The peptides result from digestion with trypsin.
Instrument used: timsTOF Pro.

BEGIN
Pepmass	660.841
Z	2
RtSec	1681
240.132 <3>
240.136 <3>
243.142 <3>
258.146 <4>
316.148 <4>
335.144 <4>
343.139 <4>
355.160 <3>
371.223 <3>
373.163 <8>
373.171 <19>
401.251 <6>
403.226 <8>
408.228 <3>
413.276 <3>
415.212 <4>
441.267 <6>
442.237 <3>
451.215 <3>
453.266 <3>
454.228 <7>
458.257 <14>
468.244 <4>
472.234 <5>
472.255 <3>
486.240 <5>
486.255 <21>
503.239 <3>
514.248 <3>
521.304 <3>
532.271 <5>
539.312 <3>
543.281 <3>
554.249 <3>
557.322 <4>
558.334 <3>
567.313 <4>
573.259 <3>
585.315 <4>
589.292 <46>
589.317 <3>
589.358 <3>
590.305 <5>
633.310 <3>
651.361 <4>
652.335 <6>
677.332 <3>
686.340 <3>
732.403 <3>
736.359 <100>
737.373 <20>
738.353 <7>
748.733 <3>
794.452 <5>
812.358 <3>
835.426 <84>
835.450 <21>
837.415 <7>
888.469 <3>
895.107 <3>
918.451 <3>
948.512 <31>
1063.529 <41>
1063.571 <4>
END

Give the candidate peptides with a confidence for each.
GSLDIVFGEIDR, confident

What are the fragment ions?
240.136 is b3-18, 258.146 is b3, 316.148 is internal-SLD, 355.160 is b4-18, 373.171 is b4, 403.226 is y3, 441.267 is internal-LDIV, 458.257 is a5, 468.244 is b5-18, 486.255 is b5, 532.271 is y4, 567.313 is b6-18, 585.315 is b6, 589.292 is y5, 652.335 is precursor-17^2, 736.359 is y6, 835.426 is y7, 918.451 is b9, 948.512 is y8, 1063.529 is y9

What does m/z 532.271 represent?
The signal at m/z 532.271 is annotated y4: the last 4 residues (EIDR), charge 1+.